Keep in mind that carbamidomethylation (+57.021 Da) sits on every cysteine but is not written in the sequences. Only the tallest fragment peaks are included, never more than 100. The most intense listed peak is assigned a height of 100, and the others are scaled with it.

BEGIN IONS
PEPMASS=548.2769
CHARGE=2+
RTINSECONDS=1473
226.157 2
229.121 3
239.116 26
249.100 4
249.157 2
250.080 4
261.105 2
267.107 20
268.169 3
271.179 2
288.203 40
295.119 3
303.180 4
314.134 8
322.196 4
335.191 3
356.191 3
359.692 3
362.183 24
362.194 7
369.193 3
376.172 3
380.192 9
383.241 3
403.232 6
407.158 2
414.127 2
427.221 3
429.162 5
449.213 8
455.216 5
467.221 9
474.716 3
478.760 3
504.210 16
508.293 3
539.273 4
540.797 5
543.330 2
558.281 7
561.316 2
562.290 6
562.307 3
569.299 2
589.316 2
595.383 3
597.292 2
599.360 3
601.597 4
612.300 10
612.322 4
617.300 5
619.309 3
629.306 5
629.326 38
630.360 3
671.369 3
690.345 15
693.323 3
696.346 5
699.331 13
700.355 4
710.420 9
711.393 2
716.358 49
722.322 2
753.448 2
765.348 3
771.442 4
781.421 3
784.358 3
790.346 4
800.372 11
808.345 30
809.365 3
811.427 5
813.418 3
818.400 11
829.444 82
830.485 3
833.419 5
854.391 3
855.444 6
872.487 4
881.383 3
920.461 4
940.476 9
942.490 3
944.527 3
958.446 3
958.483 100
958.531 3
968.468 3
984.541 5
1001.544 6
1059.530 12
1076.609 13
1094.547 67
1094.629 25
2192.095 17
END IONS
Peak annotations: y_2 +LR 288.203, y_3 +D 403.232, y_5 +PE 629.326, y_6 +S 716.358, y_7 +L 829.444, y_8 +E 958.483, b_2 +HE 267.107, b_3 +L 380.192, b_4 +S 467.221, b_6 +PE 693.323, b_7 +D 808.345, y_2-NH3 271.179, y_5-NH3 612.300, y_6-NH3 699.331, y_7-H2O 811.427, y_8-H2O 940.476, b_2-H2O 249.100, b_3-H2O 362.183, b_4-H2O 449.213, a_2 239.116, precursor-H2O^2 539.273, internal SPE 314.134, internal ELSP 427.221, internal SPED 429.162, internal PEDL 455.216
Likeliest peptide: HELSPEDLR
Reliability: confident
Not ruled out: -
PTMs: none
Calculated mass: 1094.5356 Da
Precursor error: +3.3 ppm
Share of listed intensity explained: 55%
Bond coverage: 6 of 8
Observed mass: 1094.539 Da
Stretches of unproven order: P5-E6, L8-R9

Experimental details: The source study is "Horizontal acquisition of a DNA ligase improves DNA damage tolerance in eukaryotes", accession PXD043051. Sample species: Adineta vaga. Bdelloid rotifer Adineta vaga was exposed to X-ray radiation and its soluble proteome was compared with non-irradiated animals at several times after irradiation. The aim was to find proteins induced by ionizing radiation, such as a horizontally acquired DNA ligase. The sample: material: whole animal soluble protein extract. Digestion protease: trypsin. Spectra were acquired on timsTOF Pro.